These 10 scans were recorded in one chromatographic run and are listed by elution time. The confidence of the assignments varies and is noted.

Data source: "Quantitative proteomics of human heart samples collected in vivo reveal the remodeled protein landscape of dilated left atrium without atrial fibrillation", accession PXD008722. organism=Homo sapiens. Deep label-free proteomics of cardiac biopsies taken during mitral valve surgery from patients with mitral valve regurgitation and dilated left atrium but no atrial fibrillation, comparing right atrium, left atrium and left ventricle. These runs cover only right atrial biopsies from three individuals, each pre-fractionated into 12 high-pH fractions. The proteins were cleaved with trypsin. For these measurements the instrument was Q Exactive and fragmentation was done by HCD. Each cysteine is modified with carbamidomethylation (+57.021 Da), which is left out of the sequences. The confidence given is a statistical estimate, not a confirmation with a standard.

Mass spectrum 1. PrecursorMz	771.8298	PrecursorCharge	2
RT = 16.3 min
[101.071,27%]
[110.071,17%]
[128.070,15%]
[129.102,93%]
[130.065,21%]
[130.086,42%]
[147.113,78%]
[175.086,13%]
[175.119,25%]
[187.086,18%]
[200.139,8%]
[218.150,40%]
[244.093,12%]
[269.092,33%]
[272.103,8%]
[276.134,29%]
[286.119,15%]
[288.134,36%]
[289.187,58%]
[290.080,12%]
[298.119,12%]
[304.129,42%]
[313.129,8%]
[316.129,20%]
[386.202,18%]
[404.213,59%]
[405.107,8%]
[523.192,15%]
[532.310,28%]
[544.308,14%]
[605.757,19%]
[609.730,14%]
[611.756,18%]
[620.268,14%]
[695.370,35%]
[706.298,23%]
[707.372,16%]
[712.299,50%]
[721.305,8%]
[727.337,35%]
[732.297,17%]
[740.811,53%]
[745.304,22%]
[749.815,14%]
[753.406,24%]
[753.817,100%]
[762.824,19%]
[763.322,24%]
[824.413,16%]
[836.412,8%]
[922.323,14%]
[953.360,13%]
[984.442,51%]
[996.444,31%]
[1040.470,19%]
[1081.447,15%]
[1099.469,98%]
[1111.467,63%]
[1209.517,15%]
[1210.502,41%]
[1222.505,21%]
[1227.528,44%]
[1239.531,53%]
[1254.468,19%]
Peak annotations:
* 147.113 = y1
* 218.150 = y2
* 289.187 = y3
* 404.213 = y4
* 532.310 = y5
* 695.370 = y6
* 824.413 = y7
* 984.442 = y8
* 1099.469 = y9
* 1227.528 = y10
* 316.129 = b2
* 1254.468 = b9
* 129.102 = y1-H2O
* 130.086 = y1-NH3
* 200.139 = y2-H2O
* 386.202 = y4-H2O
* 1209.517 = y10-H2O
* 1210.502 = y10-NH3
* 605.757 = y10-NH3(2+)
* 298.119 = b2-H2O
* 288.134 = a2
* 762.824 = prec-H2O(2+)
* 763.322 = prec-NH3(2+)
* 244.093 = QD internal
* 290.080 = CE internal
* 405.107 = DCE internal
* 101.071 = immonium Q
Proposed sequence: [+27.9949]-TWQDCEYKDAAK 40%

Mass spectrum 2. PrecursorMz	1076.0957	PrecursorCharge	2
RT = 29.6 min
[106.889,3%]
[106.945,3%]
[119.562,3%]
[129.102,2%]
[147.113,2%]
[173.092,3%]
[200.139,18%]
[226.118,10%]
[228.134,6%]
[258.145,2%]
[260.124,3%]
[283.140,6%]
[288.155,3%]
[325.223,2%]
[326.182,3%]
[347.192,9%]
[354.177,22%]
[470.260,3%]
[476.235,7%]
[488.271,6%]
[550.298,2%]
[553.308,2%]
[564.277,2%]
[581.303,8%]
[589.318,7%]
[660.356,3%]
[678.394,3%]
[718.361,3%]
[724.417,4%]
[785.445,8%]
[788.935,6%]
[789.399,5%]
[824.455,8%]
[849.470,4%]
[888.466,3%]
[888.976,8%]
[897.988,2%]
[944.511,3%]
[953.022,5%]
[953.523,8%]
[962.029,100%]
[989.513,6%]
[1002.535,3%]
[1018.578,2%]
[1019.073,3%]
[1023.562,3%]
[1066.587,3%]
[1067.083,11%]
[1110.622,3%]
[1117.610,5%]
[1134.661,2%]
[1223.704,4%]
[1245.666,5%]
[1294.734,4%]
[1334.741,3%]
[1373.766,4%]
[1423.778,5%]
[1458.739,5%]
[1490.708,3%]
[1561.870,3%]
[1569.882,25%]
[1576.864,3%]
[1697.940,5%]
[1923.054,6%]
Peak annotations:
* 147.113 = y1
* 347.192 = y3
* 476.235 = y4
* 589.318 = y5
* 718.361 = y6
* 789.399 = y7
* 888.466 = y8
* 989.513 = y9
* 1117.610 = y10
* 1245.666 = y11
* 1373.766 = y12
* 1569.882 = y14
* 785.445 = y14(2+)
* 1697.940 = y16
* 849.470 = y16(2+)
* 1923.054 = y18
* 962.029 = y18(2+)
* 1018.578 = y19(2+)
* 228.134 = b2
* 581.303 = b6
* 1561.870 = b15
* 1002.535 = b19(2+)
* 129.102 = y1-H2O
* 258.145 = y2-H2O
* 550.298 = y10-H2O(2+)
* 953.022 = y18-H2O(2+)
* 953.523 = y18-NH3(2+)
* 564.277 = b6-NH3
* 200.139 = a2
* 553.308 = a6
* 1066.587 = prec-H2O(2+)
* 1067.083 = prec-NH3(2+)
* 226.118 = PQ internal
* 283.140 = PQG internal
* 325.223 = PVK internal
* 354.177 = PQGA internal
* 1019.073 = y19(2+) 13C
Proposed sequence: NIPQGAPVKQKTVAELEAEK at M+1 99%
PTMs: none; Monoisotopic mass: 2149.1743 Da; Backbone bonds with an ion: 15 of 19; Source protein: NAD(P) transhydrogenase, mitochondrial (NNT, Q13423); Residues: 443-462

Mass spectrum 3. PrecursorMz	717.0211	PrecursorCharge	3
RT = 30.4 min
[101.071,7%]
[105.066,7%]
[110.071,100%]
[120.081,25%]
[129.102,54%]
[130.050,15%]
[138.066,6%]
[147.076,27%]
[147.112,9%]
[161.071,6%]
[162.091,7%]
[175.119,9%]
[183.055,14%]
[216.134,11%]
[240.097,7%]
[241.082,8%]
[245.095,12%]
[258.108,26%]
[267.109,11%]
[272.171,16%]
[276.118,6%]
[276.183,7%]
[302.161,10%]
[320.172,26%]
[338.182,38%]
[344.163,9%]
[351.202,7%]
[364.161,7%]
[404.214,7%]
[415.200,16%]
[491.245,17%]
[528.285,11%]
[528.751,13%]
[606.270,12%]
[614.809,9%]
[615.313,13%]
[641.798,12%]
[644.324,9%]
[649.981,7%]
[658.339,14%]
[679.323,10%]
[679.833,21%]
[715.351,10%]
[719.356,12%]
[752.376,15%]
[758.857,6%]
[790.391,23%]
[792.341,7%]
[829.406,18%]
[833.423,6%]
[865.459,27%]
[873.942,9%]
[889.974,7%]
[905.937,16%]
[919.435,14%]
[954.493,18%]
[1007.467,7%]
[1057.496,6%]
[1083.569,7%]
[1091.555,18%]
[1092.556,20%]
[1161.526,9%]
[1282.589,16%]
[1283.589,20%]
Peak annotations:
* 147.076 = y1
* 276.118 = y2
* 404.214 = y3
* 491.245 = y4
* 606.270 = y5
* 719.356 = y6
* 790.391 = y7
* 919.435 = y8
* 528.751 = y9(2+)
* 1282.589 = y11
* 641.798 = y11(2+)
* 338.182 = b3
* 752.376 = b7
* 865.459 = b8
* 1091.555 = b10
* 614.809 = b11(2+)
* 130.050 = y1-NH3
* 258.108 = y2-H2O
* 320.172 = b3-H2O
* 216.134 = SK internal
* 245.095 = PM[+15.9949] internal
* 267.109 = EH internal
* 344.163 = PM[+15.9949]V internal
* 364.161 = PEH internal
* 415.200 = PM[+15.9949]VA internal
* 528.285 = PM[+15.9949]VAI internal
* 101.071 = immonium Q
* 110.071 = immonium H
* 615.313 = b11(2+) 13C
* 1092.556 = b10 13C
* 1283.589 = y11 13C
Proposed sequence: LSHPM[+15.9949]VAIPEHEALDSKEQ at M+2 95% / LSHP[+15.9949]MVAIPEHEALDSKEQ at M+2 5%
Localization is not certain.
PTMs: oxidation on M5; Monoisotopic mass: 2146.0365 Da; Backbone bonds with an ion: 12 of 18; Source protein: Muscular LMNA-interacting protein (MLIP, Q5VWP3); Residues: 975-993

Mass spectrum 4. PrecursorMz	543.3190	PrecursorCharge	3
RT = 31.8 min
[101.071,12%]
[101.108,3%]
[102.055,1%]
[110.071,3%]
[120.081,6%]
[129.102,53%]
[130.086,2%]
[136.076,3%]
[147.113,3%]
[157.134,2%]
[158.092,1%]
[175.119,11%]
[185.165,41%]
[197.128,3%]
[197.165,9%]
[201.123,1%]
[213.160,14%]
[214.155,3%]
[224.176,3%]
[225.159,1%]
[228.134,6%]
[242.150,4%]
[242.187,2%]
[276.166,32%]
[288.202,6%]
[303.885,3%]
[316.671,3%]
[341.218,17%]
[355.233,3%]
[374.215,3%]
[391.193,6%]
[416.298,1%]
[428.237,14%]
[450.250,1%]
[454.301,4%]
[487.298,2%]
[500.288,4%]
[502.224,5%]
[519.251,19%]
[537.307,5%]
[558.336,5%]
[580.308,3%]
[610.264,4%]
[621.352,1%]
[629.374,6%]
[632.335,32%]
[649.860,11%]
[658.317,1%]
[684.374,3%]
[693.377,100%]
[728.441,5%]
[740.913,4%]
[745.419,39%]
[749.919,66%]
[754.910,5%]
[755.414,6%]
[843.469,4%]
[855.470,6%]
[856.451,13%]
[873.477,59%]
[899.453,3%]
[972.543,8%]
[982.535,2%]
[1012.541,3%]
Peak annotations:
* 175.119 = y1
* 374.215 = y3
* 487.298 = y4
* 558.336 = y5
* 629.374 = y6
* 728.441 = y7
* 843.469 = y8
* 500.288 = y9(2+)
* 621.352 = y11(2+)
* 649.860 = y12(2+)
* 693.377 = y13(2+)
* 749.919 = y14(2+)
* 242.187 = b2
* 450.250 = b8(2+)
* 158.092 = y1-NH3
* 982.535 = y9-NH3
* 684.374 = y13-H2O(2+)
* 740.913 = y14-H2O(2+)
* 224.176 = b2-H2O
* 225.159 = b2-NH3
* 101.108 = a1
* 537.307 = prec-NH3(3+)
* 242.150 = VAA internal
* 355.233 = VAAI internal
* 101.071 = immonium Q
* 102.055 = immonium E
Proposed sequence: KLSGLERDVAAIQAR at M+1 90%
PTMs: none; Monoisotopic mass: 1625.9213 Da; Backbone bonds with an ion: 12 of 14; Source protein: Spectrin beta chain, erythrocytic (SPTB, P11277); Residues: 996-1010

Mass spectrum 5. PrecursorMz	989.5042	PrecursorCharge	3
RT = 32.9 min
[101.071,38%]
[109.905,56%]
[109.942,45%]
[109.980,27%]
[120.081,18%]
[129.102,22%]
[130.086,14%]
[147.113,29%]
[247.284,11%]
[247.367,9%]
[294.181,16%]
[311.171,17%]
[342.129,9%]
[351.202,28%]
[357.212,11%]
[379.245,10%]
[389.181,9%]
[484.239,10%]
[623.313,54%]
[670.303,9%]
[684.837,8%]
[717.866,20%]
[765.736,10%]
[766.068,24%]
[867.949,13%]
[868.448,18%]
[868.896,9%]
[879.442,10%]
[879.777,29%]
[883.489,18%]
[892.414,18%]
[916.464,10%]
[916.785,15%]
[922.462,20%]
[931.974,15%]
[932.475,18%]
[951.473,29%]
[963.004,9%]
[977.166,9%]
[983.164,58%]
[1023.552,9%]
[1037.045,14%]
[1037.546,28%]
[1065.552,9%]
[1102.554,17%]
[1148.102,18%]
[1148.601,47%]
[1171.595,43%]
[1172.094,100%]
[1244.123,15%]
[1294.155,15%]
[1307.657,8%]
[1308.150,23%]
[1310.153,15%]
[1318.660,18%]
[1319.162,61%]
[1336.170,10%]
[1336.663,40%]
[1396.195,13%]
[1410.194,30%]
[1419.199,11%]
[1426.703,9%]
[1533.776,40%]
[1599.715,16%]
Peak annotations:
* 147.113 = y1
* 294.181 = y2
* 351.202 = y3
* 623.313 = y6
* 892.414 = y9
* 1102.554 = y11
* 1148.102 = y21(2+)
* 1318.660 = y24(2+)
* 879.442 = y24(3+)
* 670.303 = b6
* 867.949 = b15(2+)
* 931.974 = b16(2+)
* 1037.045 = b18(2+)
* 1065.552 = b19(2+)
* 1171.595 = b21(2+)
* 1307.657 = b24(2+)
* 1336.170 = b25(2+)
* 129.102 = y1-H2O
* 130.086 = y1-NH3
* 1310.153 = y24-NH3(2+)
* 311.171 = b3-H2O
* 983.164 = prec-NH3(3+)
* 342.129 = PED internal
* 101.071 = immonium Q
* 120.081 = immonium F
* 868.448 = b15(2+) 13C
* 879.777 = y24(3+) 13C
* 932.475 = b16(2+) 13C
* 1037.546 = b18(2+) 13C
* 1148.601 = y21(2+) 13C
* 1172.094 = b21(2+) 13C
* 1308.150 = b24(2+) 13C
* 1319.162 = y24(2+) 13C
* 1336.663 = b25(2+) 13C
Proposed sequence: ISQPEDSRQPNNVIRQPLGPDGSQGFK at M+2 90%
PTMs: none; Monoisotopic mass: 2963.4849 Da; Backbone bonds with an ion: 10 of 26; Source protein: SUZ RNA-binding domain-containing (SZRD1, Q7Z422); Residues: 123-149

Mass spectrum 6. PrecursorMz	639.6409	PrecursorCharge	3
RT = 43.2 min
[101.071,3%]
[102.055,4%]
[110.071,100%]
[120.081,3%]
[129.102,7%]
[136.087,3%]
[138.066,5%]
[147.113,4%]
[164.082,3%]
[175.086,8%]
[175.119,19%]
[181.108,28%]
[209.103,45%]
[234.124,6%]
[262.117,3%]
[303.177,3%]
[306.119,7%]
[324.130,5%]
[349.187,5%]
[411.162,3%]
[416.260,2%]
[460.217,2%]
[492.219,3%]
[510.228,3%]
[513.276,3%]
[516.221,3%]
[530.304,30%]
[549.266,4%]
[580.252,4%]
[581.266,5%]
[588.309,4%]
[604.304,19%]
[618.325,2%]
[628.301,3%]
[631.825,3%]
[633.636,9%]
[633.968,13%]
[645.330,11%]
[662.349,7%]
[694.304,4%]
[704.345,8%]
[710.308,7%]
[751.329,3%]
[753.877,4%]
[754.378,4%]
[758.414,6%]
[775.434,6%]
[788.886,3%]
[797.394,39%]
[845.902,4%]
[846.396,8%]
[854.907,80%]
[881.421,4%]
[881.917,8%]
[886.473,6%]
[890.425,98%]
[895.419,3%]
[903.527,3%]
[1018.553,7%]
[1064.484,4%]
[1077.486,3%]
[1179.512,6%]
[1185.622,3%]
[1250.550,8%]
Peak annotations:
* 175.119 = y1
* 303.177 = y2
* 416.260 = y3
* 530.304 = y4
* 645.330 = y5
* 758.414 = y6
* 886.473 = y7
* 1185.622 = y10
* 704.345 = y12(2+)
* 753.877 = y13(2+)
* 797.394 = y14(2+)
* 854.907 = y15(2+)
* 890.425 = y16(2+)
* 209.103 = b2
* 324.130 = b3
* 411.162 = b4
* 510.228 = b5
* 581.266 = b6
* 516.221 = b10(2+)
* 580.252 = b11(2+)
* 694.304 = b13(2+)
* 751.329 = b14(2+)
* 513.276 = y4-NH3
* 628.301 = y5-NH3
* 788.886 = y14-NH3(2+)
* 845.902 = y15-H2O(2+)
* 846.396 = y15-NH3(2+)
* 881.421 = y16-H2O(2+)
* 881.917 = y16-NH3(2+)
* 306.119 = b3-H2O
* 492.219 = b5-H2O
* 181.108 = a2
* 633.636 = prec-H2O(3+)
* 633.968 = prec-NH3(3+)
* 101.071 = immonium Q
* 102.055 = immonium E
* 110.071 = immonium H
* 754.378 = y13(2+) 13C
Proposed sequence: HADSVAELGEQIDNLQR, carrying a sodium ion in place of a proton (+21.982 Da) at an undetermined site 90%

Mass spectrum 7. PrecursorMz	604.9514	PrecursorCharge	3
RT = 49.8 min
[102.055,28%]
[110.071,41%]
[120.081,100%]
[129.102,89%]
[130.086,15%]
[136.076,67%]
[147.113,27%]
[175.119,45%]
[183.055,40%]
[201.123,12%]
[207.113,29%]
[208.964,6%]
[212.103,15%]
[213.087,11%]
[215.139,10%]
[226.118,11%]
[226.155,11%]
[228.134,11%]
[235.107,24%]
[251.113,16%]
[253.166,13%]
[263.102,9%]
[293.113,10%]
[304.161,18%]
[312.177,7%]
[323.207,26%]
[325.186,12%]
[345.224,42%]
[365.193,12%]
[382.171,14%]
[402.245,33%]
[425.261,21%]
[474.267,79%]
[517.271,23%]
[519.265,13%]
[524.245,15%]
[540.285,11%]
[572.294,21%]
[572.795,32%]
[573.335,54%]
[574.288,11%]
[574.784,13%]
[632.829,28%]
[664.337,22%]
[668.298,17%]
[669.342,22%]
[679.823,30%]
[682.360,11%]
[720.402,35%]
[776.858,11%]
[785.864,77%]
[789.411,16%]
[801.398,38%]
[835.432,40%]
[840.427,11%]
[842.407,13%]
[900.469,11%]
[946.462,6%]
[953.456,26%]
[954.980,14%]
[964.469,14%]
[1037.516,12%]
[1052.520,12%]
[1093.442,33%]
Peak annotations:
* 175.119 = y1
* 345.224 = y3
* 474.267 = y4
* 573.335 = y5
* 720.402 = y6
* 835.432 = y7
* 964.469 = y8
* 136.076 = b2(2+)
* 1093.442 = b9
* 946.462 = y8-H2O
* 382.171 = b3-H2O
* 668.298 = b6-H2O
* 102.055 = immonium E
* 120.081 = immonium F
Proposed sequence: [+27.9949]-NKEQGTYEDFVEGLR 40%

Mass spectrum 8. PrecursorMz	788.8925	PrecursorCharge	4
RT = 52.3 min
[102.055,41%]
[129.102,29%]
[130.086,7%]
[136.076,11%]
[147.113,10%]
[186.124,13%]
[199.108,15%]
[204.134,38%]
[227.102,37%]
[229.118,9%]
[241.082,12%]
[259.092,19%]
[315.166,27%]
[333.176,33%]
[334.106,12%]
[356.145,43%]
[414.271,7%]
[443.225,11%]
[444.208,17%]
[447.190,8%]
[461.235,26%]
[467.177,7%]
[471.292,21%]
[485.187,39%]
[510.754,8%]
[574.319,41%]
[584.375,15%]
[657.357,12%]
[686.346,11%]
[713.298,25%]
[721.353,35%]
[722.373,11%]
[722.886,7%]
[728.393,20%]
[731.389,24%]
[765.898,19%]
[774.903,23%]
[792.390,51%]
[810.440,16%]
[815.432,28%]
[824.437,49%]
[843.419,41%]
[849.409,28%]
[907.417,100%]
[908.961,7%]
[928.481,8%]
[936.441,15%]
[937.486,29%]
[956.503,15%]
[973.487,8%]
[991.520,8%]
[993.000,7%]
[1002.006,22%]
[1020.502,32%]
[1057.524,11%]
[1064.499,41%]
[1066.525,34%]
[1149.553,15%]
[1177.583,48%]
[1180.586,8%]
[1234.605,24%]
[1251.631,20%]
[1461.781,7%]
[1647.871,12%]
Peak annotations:
* 147.113 = y1
* 204.134 = y2
* 333.176 = y3
* 461.235 = y4
* 574.319 = y5
* 721.353 = y6
* 792.390 = y7
* 907.417 = y8
* 1020.502 = y9
* 510.754 = y9(2+)
* 1149.553 = y10
* 686.346 = b6
* 849.409 = b7
* 936.441 = b8
* 1064.499 = b9
* 1177.583 = b10
* 1234.605 = b11
* 731.389 = b13(2+)
* 774.903 = b14(2+)
* 1647.871 = b15
* 824.437 = b15(2+)
* 937.486 = b17(2+)
* 1002.006 = b18(2+)
* 1066.525 = b19(2+)
* 1180.586 = b21(2+)
* 129.102 = y1-H2O
* 130.086 = y1-NH3
* 186.124 = y2-H2O
* 315.166 = y3-H2O
* 443.225 = y4-H2O
* 444.208 = y4-NH3
* 657.357 = y6-CH4SO
* 728.393 = y7-CH4SO
* 843.419 = y8-CH4SO
* 956.503 = y9-CH4SO
* 765.898 = b14-H2O(2+)
* 815.432 = b15-H2O(2+)
* 928.481 = b17-H2O(2+)
* 993.000 = b18-H2O(2+)
* 1057.524 = b19-H2O(2+)
* 199.108 = PE-CO internal
* 227.102 = PE internal
* 229.118 = DL internal
* 241.082 = EE-H2O internal
* 259.092 = EE internal
* 334.106 = DAM[+15.9949] internal
* 356.145 = PEE internal
* 414.271 = KVSV internal
* 447.190 = LDAM[+15.9949] internal
* 485.187 = PEEE internal
* 713.298 = PEEELD internal
* 102.055 = immonium E
* 136.076 = immonium Y
Proposed sequence: ADLRETYSQLGKVSVPEEELDAM[+15.9949]LQEGK at M+1 99%
PTMs: oxidation on M23; Monoisotopic mass: 3150.5391 Da; Backbone bonds with an ion: 20 of 27; Source protein: Myosin regulatory light chain 2, atrial isoform (MYL7, Q01449); Residues: 55-82

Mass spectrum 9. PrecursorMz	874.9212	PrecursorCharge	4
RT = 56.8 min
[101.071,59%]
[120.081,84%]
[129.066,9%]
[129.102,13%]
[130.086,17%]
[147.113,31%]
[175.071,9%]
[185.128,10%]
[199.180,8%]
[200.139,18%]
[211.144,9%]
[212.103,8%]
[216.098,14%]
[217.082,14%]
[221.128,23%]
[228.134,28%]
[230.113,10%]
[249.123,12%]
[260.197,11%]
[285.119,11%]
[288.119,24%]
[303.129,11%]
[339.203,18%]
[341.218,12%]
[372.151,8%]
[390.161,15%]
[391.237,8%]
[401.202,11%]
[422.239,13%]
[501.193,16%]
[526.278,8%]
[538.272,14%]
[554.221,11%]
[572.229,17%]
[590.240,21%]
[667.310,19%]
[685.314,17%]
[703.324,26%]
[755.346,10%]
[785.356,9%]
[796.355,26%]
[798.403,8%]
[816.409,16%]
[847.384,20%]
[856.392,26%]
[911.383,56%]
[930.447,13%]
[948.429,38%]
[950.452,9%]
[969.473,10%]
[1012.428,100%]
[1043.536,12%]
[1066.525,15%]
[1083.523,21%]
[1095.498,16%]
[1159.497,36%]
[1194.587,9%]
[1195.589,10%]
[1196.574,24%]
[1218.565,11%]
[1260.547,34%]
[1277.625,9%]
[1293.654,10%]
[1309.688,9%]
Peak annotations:
* 147.113 = y1
* 260.197 = y2
* 391.237 = y3
* 538.272 = y4
* 667.310 = y5
* 796.355 = y6
* 911.383 = y7
* 1012.428 = y8
* 1159.497 = y9
* 1260.547 = y10
* 175.071 = b2
* 303.129 = b3
* 390.161 = b4
* 590.240 = b6
* 703.324 = b7
* 816.409 = b8
* 930.447 = b9
* 1043.536 = b10
* 1293.654 = b24(2+)
* 129.102 = y1-H2O
* 130.086 = y1-NH3
* 847.384 = y7-CH4SO
* 948.429 = y8-CH4SO
* 1095.498 = y9-CH4SO
* 1218.565 = y21-H2O(2+)
* 285.119 = b3-H2O
* 372.151 = b4-H2O
* 501.193 = b5-H2O
* 572.229 = b6-H2O
* 685.314 = b7-H2O
* 798.403 = b8-H2O
* 185.128 = AL internal
* 200.139 = LN-CO internal
* 211.144 = PL internal
* 212.103 = QT-H2O internal
* 216.098 = SQ internal
* 217.082 = SE internal
* 221.128 = TF-CO internal
* 228.134 = LN internal
* 230.113 = QT internal
* 249.123 = TF internal
* 288.119 = SEA internal
* 339.203 = PLQ internal
* 341.218 = LLN internal
* 401.202 = SEAL internal
* 101.071 = immonium Q
* 120.081 = immonium F
Proposed sequence: SSQSEALLNITNN[+0.9840]GIHFAPLQTFTDEEM[+15.9949]MIK 70% / SSQSEALLNITN[+0.9840]NGIHFAPLQTFTDEEM[+15.9949]MIK 15%
Source protein: Short/branched chain specific acyl-CoA dehydrogenase, mitochondrial (ACADSB, P45954); Residues: 35-65

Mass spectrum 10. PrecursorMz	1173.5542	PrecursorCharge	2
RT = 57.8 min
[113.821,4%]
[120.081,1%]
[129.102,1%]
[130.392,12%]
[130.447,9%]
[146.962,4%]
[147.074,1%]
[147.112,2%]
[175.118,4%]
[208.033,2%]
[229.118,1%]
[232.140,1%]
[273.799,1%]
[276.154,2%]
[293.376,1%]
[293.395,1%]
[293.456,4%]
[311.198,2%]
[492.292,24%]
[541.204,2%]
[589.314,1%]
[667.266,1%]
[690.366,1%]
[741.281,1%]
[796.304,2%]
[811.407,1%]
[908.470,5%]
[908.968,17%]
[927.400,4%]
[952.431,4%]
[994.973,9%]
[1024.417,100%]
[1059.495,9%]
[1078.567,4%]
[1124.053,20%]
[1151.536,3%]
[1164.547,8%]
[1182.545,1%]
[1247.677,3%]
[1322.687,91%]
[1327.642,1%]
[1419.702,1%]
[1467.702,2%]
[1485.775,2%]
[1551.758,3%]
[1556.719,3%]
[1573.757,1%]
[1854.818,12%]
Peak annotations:
* 175.118 = y1
* 232.140 = y2
* 492.292 = y4
* 811.407 = y7
* 1078.567 = y10
* 1322.687 = y12
* 1551.758 = y15
* 1059.495 = y20(2+)
* 229.118 = b2
* 1024.417 = b10
* 1854.818 = b18
* 589.314 = y5-H2O
* 1419.702 = y13-H2O
* 1164.547 = prec-H2O(2+)
* 120.081 = immonium F
Proposed sequence: VEESTQVGGDPFPAVFGDFLGR plus a sodium ion in place of a proton (+21.982 Da), site not determined 40%